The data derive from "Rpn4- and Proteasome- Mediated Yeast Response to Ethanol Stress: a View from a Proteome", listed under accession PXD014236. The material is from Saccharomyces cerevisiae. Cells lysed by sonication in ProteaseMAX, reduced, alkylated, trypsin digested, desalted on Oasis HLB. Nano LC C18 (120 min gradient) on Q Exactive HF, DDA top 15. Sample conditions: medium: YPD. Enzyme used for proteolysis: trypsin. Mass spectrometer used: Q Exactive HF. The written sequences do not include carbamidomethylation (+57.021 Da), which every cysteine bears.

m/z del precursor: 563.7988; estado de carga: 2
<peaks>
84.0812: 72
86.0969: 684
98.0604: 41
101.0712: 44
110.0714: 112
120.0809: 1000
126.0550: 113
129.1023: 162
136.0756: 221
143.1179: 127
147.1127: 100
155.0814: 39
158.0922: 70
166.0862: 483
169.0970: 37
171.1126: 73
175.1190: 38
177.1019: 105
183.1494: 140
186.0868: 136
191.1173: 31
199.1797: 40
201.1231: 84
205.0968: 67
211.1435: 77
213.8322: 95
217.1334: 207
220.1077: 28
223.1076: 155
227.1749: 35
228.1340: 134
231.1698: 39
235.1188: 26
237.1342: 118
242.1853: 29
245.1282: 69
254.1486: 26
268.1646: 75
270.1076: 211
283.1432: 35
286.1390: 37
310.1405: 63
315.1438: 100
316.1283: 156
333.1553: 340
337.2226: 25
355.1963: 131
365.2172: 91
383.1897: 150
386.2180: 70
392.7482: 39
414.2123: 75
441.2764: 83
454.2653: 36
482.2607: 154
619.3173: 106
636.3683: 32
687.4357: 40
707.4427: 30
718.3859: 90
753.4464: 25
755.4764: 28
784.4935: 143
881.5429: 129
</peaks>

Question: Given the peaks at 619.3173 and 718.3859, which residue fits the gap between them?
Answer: Spacing 99.0686 -> valine (V), residue mass 99.0684.

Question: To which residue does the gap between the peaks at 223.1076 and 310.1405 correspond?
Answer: Difference 87.0329, in line with serine (S) (residue mass 87.0320).

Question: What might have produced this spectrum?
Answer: VHPGDIVVSGF
Confidence: 99%

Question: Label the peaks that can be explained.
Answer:
immonium L/I 86.10
immonium H 110.07
immonium F 120.08
y1 166.09
y2-H2O 205.10
y2 223.11
b2 237.13
internal PGD 270.11
internal GDI 286.14
y3 310.14
internal PGDI 383.19
internal PGDIV 482.26
b6 619.32
b7 718.39

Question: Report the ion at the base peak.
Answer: The peak at m/z 120.0809 comes from immonium F, that is, the immonium ion of phenylalanine.

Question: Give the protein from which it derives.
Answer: Homoaconitase, mitochondrial (LYS4, P49367), residues 561 to 571.

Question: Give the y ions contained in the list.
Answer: y1, y2 and y3.

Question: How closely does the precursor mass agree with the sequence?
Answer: With a calculated m/z of 563.7982, the error comes to +1.1 ppm.